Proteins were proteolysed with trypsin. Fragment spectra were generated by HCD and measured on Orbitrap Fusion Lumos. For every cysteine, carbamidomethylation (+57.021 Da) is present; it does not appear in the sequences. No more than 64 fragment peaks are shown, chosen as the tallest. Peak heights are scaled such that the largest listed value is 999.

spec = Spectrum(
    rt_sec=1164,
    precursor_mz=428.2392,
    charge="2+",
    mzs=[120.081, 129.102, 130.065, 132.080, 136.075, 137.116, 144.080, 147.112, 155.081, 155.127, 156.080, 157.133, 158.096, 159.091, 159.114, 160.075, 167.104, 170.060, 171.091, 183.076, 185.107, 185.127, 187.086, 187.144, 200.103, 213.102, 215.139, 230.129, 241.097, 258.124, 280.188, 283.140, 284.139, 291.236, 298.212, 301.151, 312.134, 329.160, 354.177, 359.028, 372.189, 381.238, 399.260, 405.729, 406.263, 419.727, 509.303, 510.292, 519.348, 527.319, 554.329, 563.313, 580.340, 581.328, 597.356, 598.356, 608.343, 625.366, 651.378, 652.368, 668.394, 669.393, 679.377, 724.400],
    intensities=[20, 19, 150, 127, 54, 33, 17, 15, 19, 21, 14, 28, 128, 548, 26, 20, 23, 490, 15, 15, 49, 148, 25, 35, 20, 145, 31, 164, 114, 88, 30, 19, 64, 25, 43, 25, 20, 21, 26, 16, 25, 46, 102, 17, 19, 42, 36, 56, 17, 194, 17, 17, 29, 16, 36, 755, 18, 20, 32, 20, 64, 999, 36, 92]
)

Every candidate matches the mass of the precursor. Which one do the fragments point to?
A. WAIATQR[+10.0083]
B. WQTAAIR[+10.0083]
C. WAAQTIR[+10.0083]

The answer is C.

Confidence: very high
Assigned peaks:
159.09: W immonium
185.13: y(1)
187.14: internal TI-CO
200.10: internal AQ
215.14: internal TI
230.13: a(2)
258.12: b(2)
283.14: internal AQT-H2O
298.21: y(2)
301.15: internal AQT
329.16: b(3)
372.19: internal AAQT
399.26: y(3)
419.73: p-NH3^2
509.30: y(4)-H2O
510.29: y(4)-NH3
527.32: y(4)
580.34: y(5)-H2O
581.33: y(5)-NH3
598.36: y(5)
651.38: y(6)-H2O
652.37: y(6)-NH3
669.39: y(6)